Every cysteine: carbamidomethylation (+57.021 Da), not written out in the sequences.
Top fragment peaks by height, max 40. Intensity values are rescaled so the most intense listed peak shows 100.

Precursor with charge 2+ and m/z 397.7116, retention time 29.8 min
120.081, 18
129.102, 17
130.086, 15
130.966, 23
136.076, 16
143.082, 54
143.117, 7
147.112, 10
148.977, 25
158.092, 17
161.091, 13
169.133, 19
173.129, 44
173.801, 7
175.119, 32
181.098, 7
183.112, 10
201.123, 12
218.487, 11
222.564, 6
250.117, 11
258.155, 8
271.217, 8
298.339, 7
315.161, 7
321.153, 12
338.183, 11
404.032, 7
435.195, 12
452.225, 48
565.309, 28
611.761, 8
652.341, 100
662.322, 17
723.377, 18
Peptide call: AASLNYR
Confidence: 99%
Modified residues: none
Elemental formula: C34H55N11O11
Calculated monoisotopic mass: 793.4083 Da
Precursor error: +0.5 ppm
Explained intensity: 62%
Bonds covered: 6 of 6
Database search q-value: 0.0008
Protein match: Enoyl reductase (ER) domain-containing protein (KXV57_001610, A0A8H4I5F2)
Taxon: Aspergillus fumigatus
Stretches of unproven order: none
Peak assignments: 175.119 y1 | 338.183 y2 | 452.225 y3 | 565.309 y4 | 652.341 y5 | 723.377 y6 | 143.082 b2 | 158.092 y1-NH3 | 321.153 y2-NH3 | 435.195 y3-NH3 | 173.129 int(SL-CO) | 183.112 int(SL-H2O) | 201.123 int(SL) | 136.076 imm Y

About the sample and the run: Organism: Aspergillus fumigatus CEA10. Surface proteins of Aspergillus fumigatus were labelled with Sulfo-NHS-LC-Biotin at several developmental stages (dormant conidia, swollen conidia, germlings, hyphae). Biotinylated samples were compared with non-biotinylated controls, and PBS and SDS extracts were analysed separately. Surface biotinylation, bead disruption, PBS then SDS extraction, streptavidin enrichment, trypsin/Lys-C digestion, nanoLC Q Exactive HF data-dependent MS2 (Top15), two analytical replicates. Conditions of this sample: strain: CEA10; extract: SDS buffer extract. The digesting enzyme was trypsin. Instrument used: Q Exactive HF.